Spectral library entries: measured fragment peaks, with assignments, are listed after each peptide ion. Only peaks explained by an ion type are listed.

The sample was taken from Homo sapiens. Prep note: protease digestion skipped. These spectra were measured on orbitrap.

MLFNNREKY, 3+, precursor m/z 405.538
84.0814	14	immonium K-NH3
86.0974	57	immonium L/I
87.0560	3	immonium N
104.0536	83	immonium M
120.0815	95	immonium F
136.0760	37	immonium Y
182.0820	16	y1
217.1372	71	a2
233.1653	33	LF-CO internal
245.1319	6	b2
261.1597	6	LF internal
262.1195	5	FN internal
310.1760	5	y2
528.2910	10	NREK internal
532.2643	5	FNNR internal
595.3210	2	y4
692.3383	2	y5-NH3
709.3638	20	y5
806.3837	12	y6-NH3
823.4073	85	y6
953.4423	17	y7-NH3
970.4768	100	y7
1065.5408	4	y8-H2O
1083.5598	40	y8
Reliability: firm